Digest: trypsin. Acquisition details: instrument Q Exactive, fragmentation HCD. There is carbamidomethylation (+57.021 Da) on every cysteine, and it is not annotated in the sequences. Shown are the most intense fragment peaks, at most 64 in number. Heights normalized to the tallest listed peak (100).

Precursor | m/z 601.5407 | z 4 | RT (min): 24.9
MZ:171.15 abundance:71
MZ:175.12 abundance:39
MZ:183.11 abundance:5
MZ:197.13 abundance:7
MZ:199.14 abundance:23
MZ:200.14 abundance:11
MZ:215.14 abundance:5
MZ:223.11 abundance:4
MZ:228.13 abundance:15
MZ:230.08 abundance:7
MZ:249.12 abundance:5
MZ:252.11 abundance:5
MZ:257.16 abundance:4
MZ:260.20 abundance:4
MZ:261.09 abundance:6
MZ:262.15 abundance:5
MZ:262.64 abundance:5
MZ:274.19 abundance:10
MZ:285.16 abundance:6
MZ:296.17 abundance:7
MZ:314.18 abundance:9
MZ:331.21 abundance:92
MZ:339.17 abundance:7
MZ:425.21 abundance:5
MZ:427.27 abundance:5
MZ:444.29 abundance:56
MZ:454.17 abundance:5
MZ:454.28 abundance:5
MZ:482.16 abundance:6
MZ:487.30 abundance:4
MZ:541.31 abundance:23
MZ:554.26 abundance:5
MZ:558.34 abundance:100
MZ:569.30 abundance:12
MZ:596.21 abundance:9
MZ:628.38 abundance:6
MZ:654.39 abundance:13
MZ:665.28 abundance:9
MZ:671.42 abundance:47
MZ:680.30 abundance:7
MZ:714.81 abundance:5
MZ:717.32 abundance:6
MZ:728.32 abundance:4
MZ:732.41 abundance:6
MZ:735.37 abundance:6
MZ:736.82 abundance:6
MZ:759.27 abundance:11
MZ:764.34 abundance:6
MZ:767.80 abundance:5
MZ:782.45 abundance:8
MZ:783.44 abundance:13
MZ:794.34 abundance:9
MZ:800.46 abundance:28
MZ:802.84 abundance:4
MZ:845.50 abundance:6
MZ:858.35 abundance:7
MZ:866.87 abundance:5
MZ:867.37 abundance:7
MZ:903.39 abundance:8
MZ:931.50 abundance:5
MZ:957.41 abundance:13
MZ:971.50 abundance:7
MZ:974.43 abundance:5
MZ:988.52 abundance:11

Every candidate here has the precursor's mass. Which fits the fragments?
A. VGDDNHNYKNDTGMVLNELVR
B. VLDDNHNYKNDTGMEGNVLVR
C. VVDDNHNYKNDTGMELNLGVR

C = VVDDNHNYKNDTGMELNLGVR. The number of matched b and y ions is 2 for A, 2 for B and 15 for C.

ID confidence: confident, 99%
What each peak is: 171.15 (a2), 175.12 (y1), 199.14 (b2), 200.14 (int(LN-28)), 228.13 (int(LN)), 230.08 (int(DN)), 252.11 (int(NH)), 257.16 (y2-17), 261.09 (int(ME)), 274.19 (y2), 285.16 (int(NLG)), 314.18 (y3-17), 331.21 (y3), 427.27 (y4-17), 444.29 (y4), 482.16 (int(DDNH)), 541.31 (y5-17), 558.34 (y5), 654.39 (y6-17), 671.42 (y6), 680.30 (b6), 728.32 (b13-17^2), 736.82 (b13^2), 782.45 (y7-18), 783.44 (y7-17), 794.34 (b7), 800.46 (y7), 858.35 (b15-17^2), 866.87 (b15^2), 867.37 (b15^2 iso1), 931.50 (y8), 957.41 (b8), 971.50 (y9-17), 988.52 (y9)